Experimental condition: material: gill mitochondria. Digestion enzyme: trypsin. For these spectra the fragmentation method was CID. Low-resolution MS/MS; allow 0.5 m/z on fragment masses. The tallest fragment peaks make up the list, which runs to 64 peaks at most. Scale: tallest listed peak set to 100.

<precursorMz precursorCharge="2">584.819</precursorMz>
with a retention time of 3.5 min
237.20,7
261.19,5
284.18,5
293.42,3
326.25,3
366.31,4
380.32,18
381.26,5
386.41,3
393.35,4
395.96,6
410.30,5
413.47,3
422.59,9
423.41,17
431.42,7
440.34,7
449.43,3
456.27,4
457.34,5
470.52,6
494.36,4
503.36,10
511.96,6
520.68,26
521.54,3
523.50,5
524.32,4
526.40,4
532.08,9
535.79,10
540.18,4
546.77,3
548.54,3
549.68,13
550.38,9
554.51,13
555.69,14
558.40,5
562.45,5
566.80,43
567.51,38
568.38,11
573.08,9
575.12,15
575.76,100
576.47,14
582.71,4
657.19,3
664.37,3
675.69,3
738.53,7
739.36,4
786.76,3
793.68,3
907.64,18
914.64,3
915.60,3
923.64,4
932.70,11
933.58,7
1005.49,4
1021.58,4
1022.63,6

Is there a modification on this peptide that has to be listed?
No modifications to list.

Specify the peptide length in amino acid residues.
Its length is 10 residues.

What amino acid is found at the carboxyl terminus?
Residue: lysine (K).

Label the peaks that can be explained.
431.42 y4, 932.70 y8, 237.20 b2 +VH, 366.31 b3 +E, 494.36 b4 +K, 738.53 b6 +ED, 923.64 b8 +GK, 1022.63 b9 +V, 413.47 y4-H2O, 914.64 y8-H2O, 915.60 y8-NH3, 575.76 prec-H2O²⁺, 739.36 b6 13C, 933.58 y8 13C

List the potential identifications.
VHEKEDGKVK
Confidence: very strong, 98%

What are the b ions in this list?
b2, b3, b4, b6, b8 and b9.

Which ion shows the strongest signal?
At m/z 575.76: prec-H2O²⁺, corresponding to the whole peptide after loss of water.